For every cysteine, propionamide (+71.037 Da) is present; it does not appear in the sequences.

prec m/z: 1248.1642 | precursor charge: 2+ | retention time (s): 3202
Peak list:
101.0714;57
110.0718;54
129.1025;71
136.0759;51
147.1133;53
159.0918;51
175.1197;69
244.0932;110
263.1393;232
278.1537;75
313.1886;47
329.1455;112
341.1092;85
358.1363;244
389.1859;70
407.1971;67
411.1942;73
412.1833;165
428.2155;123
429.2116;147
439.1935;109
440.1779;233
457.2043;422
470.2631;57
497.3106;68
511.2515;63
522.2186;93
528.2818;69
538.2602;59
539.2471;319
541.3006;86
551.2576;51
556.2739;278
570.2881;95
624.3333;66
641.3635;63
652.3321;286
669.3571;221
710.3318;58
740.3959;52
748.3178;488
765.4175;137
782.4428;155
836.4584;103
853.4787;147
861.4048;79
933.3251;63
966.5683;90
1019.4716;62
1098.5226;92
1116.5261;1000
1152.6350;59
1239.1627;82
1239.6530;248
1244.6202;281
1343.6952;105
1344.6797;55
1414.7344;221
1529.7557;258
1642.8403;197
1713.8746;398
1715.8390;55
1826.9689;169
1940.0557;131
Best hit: QDNVVLIALDAVKPGTLPEDEMK (99%)
Modifications: none
Calculated mass: 2494.2989 Da
Precursor mass error: +6.0 ppm
Share of listed intensity explained: 84%
Bond coverage: 19 of 22
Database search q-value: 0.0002
Precursor neutral mass: 2494.314 Da
Residues the ladder does not order: Q1-D2, G15-T16, P18-E19
Peak annotations:
m/z 147.1133: y1
m/z 278.1537: y2
m/z 407.1971: y3
m/z 522.2186: y4
m/z 748.3178: y6
m/z 861.4048: y7
m/z 1019.4716: y9
m/z 1116.5261: y10
m/z 1244.6202: y11
m/z 1343.6952: y12
m/z 1414.7344: y13
m/z 1529.7557: y14
m/z 1642.8403: y15
m/z 1713.8746: y16
m/z 1826.9689: y17
m/z 1940.0557: y18
m/z 244.0932: b2
m/z 358.1363: b3
m/z 457.2043: b4
m/z 556.2739: b5
m/z 669.3571: b6
m/z 782.4428: b7
m/z 853.4787: b8
m/z 966.5683: b9
m/z 1152.6350: b11
m/z 129.1025: y1-H2O
m/z 389.1859: y3-H2O
m/z 1098.5226: y10-H2O
m/z 341.1092: b3-NH3
m/z 439.1935: b4-H2O
m/z 440.1779: b4-NH3
m/z 538.2602: b5-H2O
m/z 539.2471: b5-NH3
m/z 652.3321: b6-NH3
m/z 765.4175: b7-NH3
m/z 836.4584: b8-NH3
m/z 101.0714: a1
m/z 429.2116: a4
m/z 528.2818: a5
m/z 641.3635: a6
m/z 1239.1627: parent-H2O^2
m/z 1239.6530: parent-NH3^2
m/z 313.1886: internal NVV
m/z 329.1455: internal DNV
m/z 428.2155: internal DNVV

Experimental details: The peptides result from digestion with trypsin. Measurements were performed with Q Exactive as the instrument.